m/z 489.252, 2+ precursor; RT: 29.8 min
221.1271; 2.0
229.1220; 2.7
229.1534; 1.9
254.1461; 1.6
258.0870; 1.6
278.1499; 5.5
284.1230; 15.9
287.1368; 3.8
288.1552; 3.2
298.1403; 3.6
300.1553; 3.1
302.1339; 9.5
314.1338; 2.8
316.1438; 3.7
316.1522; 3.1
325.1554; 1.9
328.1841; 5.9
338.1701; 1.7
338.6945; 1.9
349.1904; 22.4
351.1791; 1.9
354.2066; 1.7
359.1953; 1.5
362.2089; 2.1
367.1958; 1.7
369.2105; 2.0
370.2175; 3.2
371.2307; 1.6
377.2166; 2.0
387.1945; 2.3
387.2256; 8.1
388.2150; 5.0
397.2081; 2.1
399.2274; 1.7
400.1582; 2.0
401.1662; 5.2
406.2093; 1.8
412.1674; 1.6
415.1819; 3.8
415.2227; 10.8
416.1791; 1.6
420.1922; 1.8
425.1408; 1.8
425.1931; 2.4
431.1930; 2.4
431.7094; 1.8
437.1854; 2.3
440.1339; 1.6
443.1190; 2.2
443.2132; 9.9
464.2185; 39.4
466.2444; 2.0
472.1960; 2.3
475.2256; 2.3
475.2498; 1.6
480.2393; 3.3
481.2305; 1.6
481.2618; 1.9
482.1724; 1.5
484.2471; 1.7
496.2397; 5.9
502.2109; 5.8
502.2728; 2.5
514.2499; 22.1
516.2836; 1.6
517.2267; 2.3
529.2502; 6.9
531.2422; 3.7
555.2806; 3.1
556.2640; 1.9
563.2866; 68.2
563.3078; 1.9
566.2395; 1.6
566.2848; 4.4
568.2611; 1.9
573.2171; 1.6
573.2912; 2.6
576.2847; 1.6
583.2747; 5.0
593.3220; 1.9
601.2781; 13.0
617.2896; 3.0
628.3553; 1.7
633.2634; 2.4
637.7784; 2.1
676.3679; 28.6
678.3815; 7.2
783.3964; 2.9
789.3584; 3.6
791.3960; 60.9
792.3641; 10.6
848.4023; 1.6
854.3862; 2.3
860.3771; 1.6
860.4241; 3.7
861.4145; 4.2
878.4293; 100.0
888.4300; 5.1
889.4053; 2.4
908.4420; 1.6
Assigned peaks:
- 278.1499: y2+ +MK
- 349.1904: y3+ +A
- 464.2185: y4+ +D
- 563.2866: y5+ +V
- 676.3679: y6+ +I
- 338.6945: y6++
- 791.3960: y7+ +D
- 878.4293: y8+ +S
- 302.1339: b3+ +VSD
- 415.2227: b4+ +I
- 387.1945: y7-H2O++
- 860.4241: y8-H2O+
- 861.4145: y8-NH3+
- 284.1230: b3-H2O+
- 397.2081: b4-H2O+
- 387.2256: a4+
- 480.2393: parent-H2O++
- 298.1403: internal SDI-H2O
- 316.1522: internal SDI
- 328.1841: internal DIV
- 443.2132: internal DIVD
Leading candidate: VSDIVDAMK
How sure: 0.99
Modified residues: none
Protein: DNA topoisomerase 1 (topA, A0A0H3CA12)
Neutral mass: 976.489 Da

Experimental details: The analysed material came from Caulobacter vibrioides NA1000. The sample: strain: NA1000; material: whole cells. Protease used: trypsin. Mass spectrometer used: timsTOF Pro.